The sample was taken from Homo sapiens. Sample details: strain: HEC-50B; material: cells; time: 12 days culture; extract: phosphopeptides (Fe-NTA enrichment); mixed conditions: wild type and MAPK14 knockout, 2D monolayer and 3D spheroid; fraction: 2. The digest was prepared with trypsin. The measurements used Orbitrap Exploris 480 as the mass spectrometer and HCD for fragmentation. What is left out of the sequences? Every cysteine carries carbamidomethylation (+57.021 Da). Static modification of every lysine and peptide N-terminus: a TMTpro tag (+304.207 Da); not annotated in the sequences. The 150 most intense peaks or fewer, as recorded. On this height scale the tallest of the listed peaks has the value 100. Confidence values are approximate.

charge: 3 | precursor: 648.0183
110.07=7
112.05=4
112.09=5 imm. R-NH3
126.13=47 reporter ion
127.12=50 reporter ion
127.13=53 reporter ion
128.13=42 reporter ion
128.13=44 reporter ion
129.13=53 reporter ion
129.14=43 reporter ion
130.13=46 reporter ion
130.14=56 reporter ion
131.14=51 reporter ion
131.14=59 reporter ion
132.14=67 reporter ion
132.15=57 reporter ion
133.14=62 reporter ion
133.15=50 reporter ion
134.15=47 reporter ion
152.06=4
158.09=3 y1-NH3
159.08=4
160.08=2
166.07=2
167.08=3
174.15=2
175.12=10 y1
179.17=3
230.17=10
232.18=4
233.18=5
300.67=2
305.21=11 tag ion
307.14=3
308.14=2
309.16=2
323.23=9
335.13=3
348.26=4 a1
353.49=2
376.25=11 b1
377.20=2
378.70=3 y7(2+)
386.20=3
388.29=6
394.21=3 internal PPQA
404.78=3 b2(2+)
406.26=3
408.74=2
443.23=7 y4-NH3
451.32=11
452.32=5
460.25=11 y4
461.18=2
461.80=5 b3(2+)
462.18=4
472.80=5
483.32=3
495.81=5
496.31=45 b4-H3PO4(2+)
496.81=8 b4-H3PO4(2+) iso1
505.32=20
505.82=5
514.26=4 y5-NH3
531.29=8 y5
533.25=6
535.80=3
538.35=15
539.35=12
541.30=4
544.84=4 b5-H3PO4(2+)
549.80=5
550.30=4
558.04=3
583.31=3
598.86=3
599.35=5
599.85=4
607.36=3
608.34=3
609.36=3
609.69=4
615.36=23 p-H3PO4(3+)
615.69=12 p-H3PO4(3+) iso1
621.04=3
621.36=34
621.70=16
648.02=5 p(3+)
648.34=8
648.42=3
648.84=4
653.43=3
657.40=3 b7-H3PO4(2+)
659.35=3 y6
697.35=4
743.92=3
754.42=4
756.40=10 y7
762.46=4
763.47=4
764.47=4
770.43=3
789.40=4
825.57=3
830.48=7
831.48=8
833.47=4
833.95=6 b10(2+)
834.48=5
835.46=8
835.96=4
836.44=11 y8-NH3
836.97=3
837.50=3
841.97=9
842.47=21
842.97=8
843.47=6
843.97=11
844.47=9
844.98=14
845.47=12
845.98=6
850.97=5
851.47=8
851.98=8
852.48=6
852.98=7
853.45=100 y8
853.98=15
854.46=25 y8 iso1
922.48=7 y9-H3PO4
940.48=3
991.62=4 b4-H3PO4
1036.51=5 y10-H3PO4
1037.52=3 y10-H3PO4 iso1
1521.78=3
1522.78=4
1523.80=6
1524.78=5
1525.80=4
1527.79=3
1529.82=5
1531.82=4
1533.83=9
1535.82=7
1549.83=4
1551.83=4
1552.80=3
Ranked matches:
1) AKNS[Phospho]PPQAPSTR - 99%
Molecular formula: C68[13C]14H139N20[15N]4O27P
Mass error: +0.0 ppm
Explained intensity: 67%
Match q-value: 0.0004
Protein match: Serine/threonine-protein kinase 11-interacting protein (STK11IP, Q8N1F8)
Location: 758-769
Measured neutral mass: 1941.033 Da
Order not shown by the fragments: P9-S10